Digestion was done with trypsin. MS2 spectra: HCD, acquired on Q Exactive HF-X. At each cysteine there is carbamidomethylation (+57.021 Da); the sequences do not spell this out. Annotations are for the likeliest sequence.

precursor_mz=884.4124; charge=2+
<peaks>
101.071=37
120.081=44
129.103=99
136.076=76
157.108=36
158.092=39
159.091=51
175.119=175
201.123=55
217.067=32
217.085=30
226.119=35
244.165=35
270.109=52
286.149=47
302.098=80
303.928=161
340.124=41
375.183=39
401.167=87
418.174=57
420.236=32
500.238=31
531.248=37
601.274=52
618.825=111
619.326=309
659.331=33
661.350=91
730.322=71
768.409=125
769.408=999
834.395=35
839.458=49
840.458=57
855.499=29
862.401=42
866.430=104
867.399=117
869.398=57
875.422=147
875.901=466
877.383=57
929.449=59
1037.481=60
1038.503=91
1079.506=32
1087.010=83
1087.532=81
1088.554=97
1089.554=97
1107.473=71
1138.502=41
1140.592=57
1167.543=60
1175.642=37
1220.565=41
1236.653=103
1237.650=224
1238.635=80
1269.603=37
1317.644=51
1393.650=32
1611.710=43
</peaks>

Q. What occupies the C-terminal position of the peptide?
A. R, that is, arginine.

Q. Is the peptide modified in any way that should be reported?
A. No, none to report.

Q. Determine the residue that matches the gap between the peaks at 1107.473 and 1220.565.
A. The gap comes to 113.092. The residue that fits is leucine or isoleucine (L/I), residue mass 113.084.

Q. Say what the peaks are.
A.
| m/z | ion |
|---|---|
| 175.119 | y1 |
| 661.350 | y5 |
| 1038.503 | y8 |
| 1167.543 | y9 |
| 1393.650 | y11 |
| 1611.710 | y13 |
| 375.183 | b3 |
| 601.274 | b5 |
| 730.322 | b6 |
| 877.383 | b7 |
| 1107.473 | b9 |
| 1220.565 | b10 |
| 157.108 | y1-H2O |
| 158.092 | y1-NH3 |
| 286.149 | y2-NH3 |
| 875.422 | prec-H2O^2+ |
| 875.901 | prec-NH3^2+ |
| 101.071 | Imm-Q |
| 120.081 | Imm-F |

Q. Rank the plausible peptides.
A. RMSPEEFTEIMNQR
Conf.: 99%
Could also be: none close

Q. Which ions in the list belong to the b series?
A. b3, b5, b6, b7, b9 and b10.

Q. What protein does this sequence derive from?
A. Hydroxymethylglutaryl-CoA synthase, mitochondrial (Hmgcs2, P54869), residues 454 to 467.

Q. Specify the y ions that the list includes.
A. y1, y5, y8, y9, y11 and y13.

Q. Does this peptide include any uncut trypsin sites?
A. 1 missed, following R1.